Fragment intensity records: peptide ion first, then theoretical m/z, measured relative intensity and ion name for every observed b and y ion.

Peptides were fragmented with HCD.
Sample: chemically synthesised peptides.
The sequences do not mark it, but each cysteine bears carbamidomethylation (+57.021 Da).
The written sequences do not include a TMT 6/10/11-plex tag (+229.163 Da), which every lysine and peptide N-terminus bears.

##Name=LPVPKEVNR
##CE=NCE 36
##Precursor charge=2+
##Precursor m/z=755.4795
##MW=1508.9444
m/e, Intensity, label
1335.840, 6, b8
1167.705, 100, y8
1122.729, 3, b6
1070.652, 3, y7
971.584, 18, y6
874.531, 1, y5
668.424, 2, b8^2
611.402, 1, b7^2
584.356, 26, y8^2
561.868, 2, b6^2
539.375, 8, b3
486.295, 6, y6^2
440.307, 4, b2
388.230, 6, y3
343.254, 61, b1
289.162, 2, y2
175.119, 9, y1
$$$$

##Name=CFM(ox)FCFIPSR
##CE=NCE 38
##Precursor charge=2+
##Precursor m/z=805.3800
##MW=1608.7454
m/e, Intensity, label
1138.472, 10, b6
991.404, 13, b5
926.455, 31, y7
831.373, 12, b4
779.387, 22, y6
684.305, 14, b3
619.356, 19, y5
537.269, 45, b2
472.288, 19, y4
390.201, 93, b1
359.204, 100, y3
262.151, 6, y2
175.119, 80, y1
$$$$

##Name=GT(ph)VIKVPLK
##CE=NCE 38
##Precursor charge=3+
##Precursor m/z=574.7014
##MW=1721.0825
m/e, Intensity, label
685.481, 18, y4
680.358, 5, b4
673.914, 2, b8^2
627.949, 46, y7^2
586.413, 100, y3
578.415, 23, y6^2
568.846, 21, b6^2
567.274, 3, b3
521.873, 28, y5^2
519.312, 23, b5^2
489.360, 6, y2
468.206, 12, b2
376.276, 34, y1
293.710, 4, y3^2
287.192, 12, b1
$$$$

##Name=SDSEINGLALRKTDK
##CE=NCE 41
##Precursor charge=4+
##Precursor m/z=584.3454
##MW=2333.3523
m/e, Intensity, label
1009.586, 4, y14^2
952.073, 4, y13^2
932.452, 13, b7
875.431, 4, b6
844.035, 5, y11^2
787.493, 16, y10^2
761.388, 15, b5
730.472, 14, y9^2
673.393, 4, y14^3
653.702, 22, b14^3
648.304, 75, b4
645.419, 9, y7^2
635.051, 17, y13^3
609.900, 4, y6^2
606.040, 3, y12^3
592.350, 12, y3
563.026, 22, y11^3
525.331, 4, y10^3
519.261, 22, b3
491.303, 10, y2
487.317, 9, y9^3
475.308, 9, y4^2
432.229, 34, b2
430.615, 2, y7^3
376.276, 100, y1
317.202, 8, b1
$$$$

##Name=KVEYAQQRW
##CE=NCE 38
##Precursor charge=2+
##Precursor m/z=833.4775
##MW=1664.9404
m/e, Intensity, label
1177.698, 27, b6
1079.527, 47, y8
1049.640, 35, b5
980.458, 21, y7
978.602, 35, b4
851.416, 82, y6
815.539, 80, b3
731.433, 49, b8^2
688.353, 18, y5
686.497, 31, b2
653.382, 62, b7^2
617.315, 13, y4
589.353, 88, b6^2
587.428, 100, b1
525.323, 57, b5^2
489.805, 41, b4^2
489.257, 18, y3
361.198, 23, y2
205.097, 22, y1
$$$$

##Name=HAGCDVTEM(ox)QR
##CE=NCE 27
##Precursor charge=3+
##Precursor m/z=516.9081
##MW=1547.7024
m/e, Intensity, label
894.399, 6, y7
869.414, 5, b6
779.372, 7, y6
770.345, 14, b5
680.303, 47, y5
655.318, 3, b4
579.255, 16, y4
550.256, 4, b8^2
527.718, 2, y8^2
495.288, 5, b3
485.734, 11, b7^2
450.213, 7, y3
438.266, 3, b2
435.210, 30, b6^2
390.189, 3, y6^2
385.676, 100, b5^2
367.229, 5, b1
340.655, 10, y5^2
328.163, 10, b4^2
303.178, 3, y2
248.147, 3, b3^2
175.119, 4, y1
$$$$